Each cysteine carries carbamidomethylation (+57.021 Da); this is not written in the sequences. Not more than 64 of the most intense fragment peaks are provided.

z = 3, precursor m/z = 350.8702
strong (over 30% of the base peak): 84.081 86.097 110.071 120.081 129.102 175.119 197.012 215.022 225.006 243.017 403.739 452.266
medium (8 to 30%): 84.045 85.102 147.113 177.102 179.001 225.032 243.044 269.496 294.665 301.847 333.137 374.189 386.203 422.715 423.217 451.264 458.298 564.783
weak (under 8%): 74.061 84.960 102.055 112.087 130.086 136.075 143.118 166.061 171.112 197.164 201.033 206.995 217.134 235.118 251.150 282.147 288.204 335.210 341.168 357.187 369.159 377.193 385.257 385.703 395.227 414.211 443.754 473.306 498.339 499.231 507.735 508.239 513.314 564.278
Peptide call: FPHRQPLR
Match confidence: high, 99%
Also possible: nothing close
Modifications: none | Elemental formula: C48H75N17O10 | Calculated monoisotopic mass: 1049.5883 Da | Explained intensity: 39% | Cleavages seen: 7 of 7 | From protein: Large ribosomal subunit protein mL38 (MRPL38, Q96DV4) | Residues: 357-364 | Species: Homo sapiens | Neutral mass: 1049.589 Da
Peak labels:
m/z 175.119: y1
m/z 288.204: y2
m/z 385.257: y3
m/z 513.314: y4
m/z 335.210: y5 2+
m/z 403.739: y6 2+
m/z 269.496: y6 3+
m/z 452.266: y7 2+
m/z 301.847: y7 3+
m/z 395.227: y6-NH3 2+
m/z 443.754: y7-NH3 2+
m/z 217.134: a2
m/z 84.045: imm Q-NH3
m/z 86.097: imm L/I
m/z 110.071: imm H
m/z 112.087: imm R-NH3
m/z 120.081: imm F

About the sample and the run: Organisms in this study: Homo sapiens and Mus musculus. Proteolytic enzyme: trypsin. Recorded on Q Exactive.